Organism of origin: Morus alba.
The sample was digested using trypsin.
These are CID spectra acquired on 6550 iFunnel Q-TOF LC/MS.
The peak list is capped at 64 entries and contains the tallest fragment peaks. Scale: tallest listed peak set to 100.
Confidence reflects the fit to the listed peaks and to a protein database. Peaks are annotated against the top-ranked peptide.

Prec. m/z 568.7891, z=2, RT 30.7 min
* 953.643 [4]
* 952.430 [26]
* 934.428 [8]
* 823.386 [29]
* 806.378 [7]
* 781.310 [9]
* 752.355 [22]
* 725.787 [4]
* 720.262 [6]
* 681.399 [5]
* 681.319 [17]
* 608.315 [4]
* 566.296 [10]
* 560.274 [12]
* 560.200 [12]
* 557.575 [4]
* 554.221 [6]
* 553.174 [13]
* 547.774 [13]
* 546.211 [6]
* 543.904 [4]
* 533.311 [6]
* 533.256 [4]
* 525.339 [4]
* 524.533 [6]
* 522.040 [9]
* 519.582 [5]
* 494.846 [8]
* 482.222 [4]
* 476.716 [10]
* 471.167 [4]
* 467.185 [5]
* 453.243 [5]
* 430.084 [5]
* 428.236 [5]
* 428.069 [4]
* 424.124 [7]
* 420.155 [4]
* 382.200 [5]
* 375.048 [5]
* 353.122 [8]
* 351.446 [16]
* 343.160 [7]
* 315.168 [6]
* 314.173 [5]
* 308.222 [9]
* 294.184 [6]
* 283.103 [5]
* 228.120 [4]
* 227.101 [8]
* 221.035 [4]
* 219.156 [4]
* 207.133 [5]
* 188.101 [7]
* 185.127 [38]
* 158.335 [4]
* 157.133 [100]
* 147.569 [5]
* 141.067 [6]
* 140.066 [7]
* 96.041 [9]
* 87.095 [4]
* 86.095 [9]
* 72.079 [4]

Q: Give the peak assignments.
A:
| m/z | ion |
|---|---|
| 294.184 | y2 |
| 566.296 | y6 |
| 681.319 | y7 |
| 752.355 | y8 |
| 823.386 | y9 |
| 952.430 | y10 |
| 476.716 | y10^2 |
| 533.256 | y11^2 |
| 185.127 | b2 |
| 314.173 | b3 |
| 806.378 | y9-17 |
| 934.428 | y10-18 |
| 157.133 | a2 |
| 560.274 | precursor-17^2 |
| 86.095 | Imm-L/I |

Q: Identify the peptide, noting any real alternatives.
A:
- AIEAADGGASFK (90%)

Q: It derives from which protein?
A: coproporphyrinogen oxidase (L484_012704, W9S1H4, Morus notabilis), residues 110 to 121.

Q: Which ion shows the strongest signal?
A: The ion observed at m/z 157.133 is a2. It represents the first 2 residues (AI), charge 1+, minus CO.